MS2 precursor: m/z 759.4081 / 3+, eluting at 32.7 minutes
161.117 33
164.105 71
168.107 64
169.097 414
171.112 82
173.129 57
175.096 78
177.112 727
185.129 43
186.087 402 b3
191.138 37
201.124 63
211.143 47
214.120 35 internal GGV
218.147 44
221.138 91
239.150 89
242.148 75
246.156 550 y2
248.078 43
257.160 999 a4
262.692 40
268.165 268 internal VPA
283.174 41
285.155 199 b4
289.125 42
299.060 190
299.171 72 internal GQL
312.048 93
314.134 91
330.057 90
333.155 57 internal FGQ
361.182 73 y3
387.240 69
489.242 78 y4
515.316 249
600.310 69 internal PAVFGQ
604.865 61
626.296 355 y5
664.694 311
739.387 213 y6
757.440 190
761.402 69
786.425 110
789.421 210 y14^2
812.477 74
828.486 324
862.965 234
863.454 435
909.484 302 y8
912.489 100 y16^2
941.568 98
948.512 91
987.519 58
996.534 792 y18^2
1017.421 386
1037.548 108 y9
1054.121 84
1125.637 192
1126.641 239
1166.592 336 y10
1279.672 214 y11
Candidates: {"AGGVPAVFGQLIEQGLIHQDAR": "99%"}
Molecular formula: C101H162N30O30 | Calculated mass: 2275.2073 Da | Intensity explained: 48% | Backbone bonds with an ion: 13 of 21 | Observed mass: 2275.202 Da
Probable co-eluting peptide: VAALGFRPVVDPLLAIEPSLAK (3+, m/z 759.45): 171.11: b2 | 218.15: y2 | 242.15: b3 | 515.32: y5 | 757.44: y7 | 812.48: b8 | 828.49: y8 | 941.57: y9 | 1125.64: b11

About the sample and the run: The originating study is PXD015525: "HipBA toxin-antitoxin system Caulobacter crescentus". In terms of species, the sample is from Caulobacter vibrioides NA1000. Experimental condition: strain: NA1000; material: cells; genotype: wild type; time: exponential phase; medium: PYE; extract: SCX fraction, IMAC phosphopeptide enrichment. Peptides were produced with trypsin as the protease. The instrument was Q Exactive, and the fragmentation method was HCD.